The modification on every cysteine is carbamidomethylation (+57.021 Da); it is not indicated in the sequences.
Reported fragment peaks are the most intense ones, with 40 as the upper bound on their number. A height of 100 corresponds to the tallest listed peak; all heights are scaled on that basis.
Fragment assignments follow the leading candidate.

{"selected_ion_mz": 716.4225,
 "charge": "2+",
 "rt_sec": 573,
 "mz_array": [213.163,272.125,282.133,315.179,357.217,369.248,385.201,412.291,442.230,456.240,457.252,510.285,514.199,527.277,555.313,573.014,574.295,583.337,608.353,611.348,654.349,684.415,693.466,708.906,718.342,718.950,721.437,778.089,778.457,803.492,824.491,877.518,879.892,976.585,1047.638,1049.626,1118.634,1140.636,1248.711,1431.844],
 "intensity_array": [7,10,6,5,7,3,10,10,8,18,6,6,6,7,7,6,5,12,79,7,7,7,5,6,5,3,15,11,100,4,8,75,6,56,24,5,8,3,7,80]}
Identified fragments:
* 608.353 = y5+
* 721.437 = y6+
* 778.457 = y7+
* 877.518 = y8+
* 976.585 = y9+
* 1047.638 = y10+
* 385.201 = b4+
* 456.240 = b5+
* 555.313 = b6+
* 824.491 = b9+
* 357.217 = y3-NH3+
* 272.125 = internal AEA
* 369.248 = internal VVGI
Best hit: IAEAAVVGIPHNIK (90%)
Modifications: none
Chemical formula: C65H110N18O18
Monoisotopic mass: 1430.8245 Da
Mass error: +4.1 ppm
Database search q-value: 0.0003
Protein match: Acetyl-coenzyme A synthetase (acs, Q8X5T5)
Organism: Escherichia coli
Residues whose order the peaks leave open: I1-A4, P10-K14

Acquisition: The sample under study is from Escherichia coli. Sample conditions: material: affinity-purified GFP-mCherry reporter protein; extract: trypsin and chymotrypsin digest. Protease for the digest: trypsin. The experiment used timsTOF Pro as its mass spectrometer.